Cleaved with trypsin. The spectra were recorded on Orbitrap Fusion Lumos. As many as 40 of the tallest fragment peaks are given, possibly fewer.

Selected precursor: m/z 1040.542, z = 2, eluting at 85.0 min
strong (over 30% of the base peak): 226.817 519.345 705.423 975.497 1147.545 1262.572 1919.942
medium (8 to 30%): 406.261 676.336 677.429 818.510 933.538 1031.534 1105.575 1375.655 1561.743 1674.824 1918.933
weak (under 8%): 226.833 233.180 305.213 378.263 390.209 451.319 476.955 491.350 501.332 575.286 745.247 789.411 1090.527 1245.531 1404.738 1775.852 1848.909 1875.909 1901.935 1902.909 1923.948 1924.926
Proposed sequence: [TMTpro]-TLWIN[Deamidated]GDWITGQGASR
Estimated probability: 99%
Next best: -
PTMs: a TMTpro tag on the N-terminus and deamidation on N5 | Monoisotopic mass: 2079.0710 Da | Matched intensity: 74% | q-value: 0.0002 | Measured neutral mass: 2079.069 Da | Residues whose order the peaks leave open: G11-Q12, G13-R16
Ion assignments: 390.21 (y4), 575.29 (y6), 676.34 (y7), 789.41 (y8), 975.50 (y9), 1090.53 (y10), 1147.55 (y11), 1262.57 (y12), 1375.66 (y13), 1561.74 (y14), 1674.82 (y15), 406.26 (b1), 519.35 (b2), 705.42 (b3), 818.51 (b4), 933.54 (b5), 1105.58 (b7), 1404.74 (b9), 1245.53 (y12-NH3), 501.33 (b2-H2O), 378.26 (a1), 491.35 (a2), 677.43 (a3), 1031.53 (prec-H2O++), 305.21 (cleaved tag)